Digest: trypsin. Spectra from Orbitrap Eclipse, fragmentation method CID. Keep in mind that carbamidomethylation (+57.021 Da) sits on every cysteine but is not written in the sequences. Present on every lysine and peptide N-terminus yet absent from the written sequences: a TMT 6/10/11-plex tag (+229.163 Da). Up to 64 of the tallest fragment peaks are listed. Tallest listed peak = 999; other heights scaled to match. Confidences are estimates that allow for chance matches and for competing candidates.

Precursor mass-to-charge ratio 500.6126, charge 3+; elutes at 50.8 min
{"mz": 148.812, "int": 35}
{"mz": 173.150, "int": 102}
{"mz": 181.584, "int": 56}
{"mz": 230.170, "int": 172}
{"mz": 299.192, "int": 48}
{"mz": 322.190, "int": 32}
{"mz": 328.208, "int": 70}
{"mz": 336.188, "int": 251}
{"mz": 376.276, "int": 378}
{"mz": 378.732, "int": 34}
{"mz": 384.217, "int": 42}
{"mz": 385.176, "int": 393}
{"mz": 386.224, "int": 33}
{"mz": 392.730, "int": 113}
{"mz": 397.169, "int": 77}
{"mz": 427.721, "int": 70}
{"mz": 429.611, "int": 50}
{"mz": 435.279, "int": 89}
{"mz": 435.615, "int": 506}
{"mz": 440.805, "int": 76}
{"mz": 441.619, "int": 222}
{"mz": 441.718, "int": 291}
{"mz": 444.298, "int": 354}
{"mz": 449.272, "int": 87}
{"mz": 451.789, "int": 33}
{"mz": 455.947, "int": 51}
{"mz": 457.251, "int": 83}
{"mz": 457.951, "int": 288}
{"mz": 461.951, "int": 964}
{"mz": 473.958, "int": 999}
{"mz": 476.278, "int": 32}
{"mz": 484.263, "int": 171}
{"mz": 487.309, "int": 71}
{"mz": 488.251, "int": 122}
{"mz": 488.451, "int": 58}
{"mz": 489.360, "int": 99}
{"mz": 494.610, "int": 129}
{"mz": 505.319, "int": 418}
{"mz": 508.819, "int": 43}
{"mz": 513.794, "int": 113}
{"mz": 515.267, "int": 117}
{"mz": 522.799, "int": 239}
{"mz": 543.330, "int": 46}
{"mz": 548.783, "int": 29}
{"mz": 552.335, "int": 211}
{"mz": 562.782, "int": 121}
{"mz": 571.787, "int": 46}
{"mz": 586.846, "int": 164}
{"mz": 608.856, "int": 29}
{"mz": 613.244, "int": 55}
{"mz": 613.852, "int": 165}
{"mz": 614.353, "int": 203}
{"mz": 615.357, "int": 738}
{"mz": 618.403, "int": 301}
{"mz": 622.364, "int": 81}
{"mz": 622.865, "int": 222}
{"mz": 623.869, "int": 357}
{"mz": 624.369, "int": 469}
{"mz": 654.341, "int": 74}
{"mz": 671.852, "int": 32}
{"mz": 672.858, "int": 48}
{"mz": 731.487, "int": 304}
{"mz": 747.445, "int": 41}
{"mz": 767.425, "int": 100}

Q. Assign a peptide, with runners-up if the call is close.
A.
- S[Phospho]SERLIEK (prob. 0.95)

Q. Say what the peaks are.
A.
376.276: y1
505.319: y2
618.403: y3
731.487: y4
444.298: y5^2
508.819: y6^2
552.335: y7^2
397.169: b1
613.244: b3
385.176: b4^2
441.718: b5^2
562.782: b7^2
487.309: y2-H2O
543.330: y7-H2O^2
386.224: b2-H3PO4
515.267: b3-H3PO4
336.188: b4-H3PO4^2
392.730: b5-H3PO4^2
449.272: b6-H3PO4^2
513.794: b7-H3PO4^2
494.610: prec-H2O^3
230.170: tag ion

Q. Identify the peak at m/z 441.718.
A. m/z 441.718 is b5^2: the first 5 residues (SSERL), charge 2+.

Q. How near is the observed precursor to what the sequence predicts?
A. The calculated m/z comes out at 500.6127, for an error of -0.2 ppm.